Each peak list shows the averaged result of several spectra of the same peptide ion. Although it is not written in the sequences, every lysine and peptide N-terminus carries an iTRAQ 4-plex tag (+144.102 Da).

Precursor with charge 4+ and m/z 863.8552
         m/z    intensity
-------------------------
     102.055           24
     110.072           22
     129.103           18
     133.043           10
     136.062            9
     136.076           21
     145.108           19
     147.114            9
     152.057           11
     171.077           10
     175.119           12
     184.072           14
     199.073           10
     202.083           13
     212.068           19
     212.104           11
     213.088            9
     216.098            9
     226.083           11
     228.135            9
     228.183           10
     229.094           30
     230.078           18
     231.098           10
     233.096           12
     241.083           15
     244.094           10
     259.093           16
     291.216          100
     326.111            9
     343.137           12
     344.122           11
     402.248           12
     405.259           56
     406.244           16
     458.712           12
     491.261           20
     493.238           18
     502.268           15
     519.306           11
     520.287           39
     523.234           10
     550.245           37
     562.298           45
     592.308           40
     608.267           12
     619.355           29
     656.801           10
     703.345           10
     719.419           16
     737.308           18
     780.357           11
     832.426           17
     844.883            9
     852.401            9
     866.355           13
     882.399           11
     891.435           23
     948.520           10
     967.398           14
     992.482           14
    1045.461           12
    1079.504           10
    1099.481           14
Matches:
  STSAAS[Phospho]TS[Phospho]DEISGSEGPSTESTSTGNQGEDK	0.15
  STSAAS[Phospho]T[Phospho]SDEISGSEGPSTESTSTGNQGEDK	0.10
  STSAAST[Phospho]S[Phospho]DEISGSEGPSTESTSTGNQGEDK	0.10
  something else	0.65
Positional isomers that this scan does not fully resolve.
Ion assignments (top candidate): 102.055 is Imm-E, 145.108 is whole tag, 291.216 is y1, 406.244 is y2, 491.261 is b4, 562.298 is b5, 592.308 is y4, 703.345 is y5-NH3, 891.435 is y7, 992.482 is y8, 1079.504 is y9

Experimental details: The sample comes from Plasmodium falciparum. MS2 fragmentation method: HCD.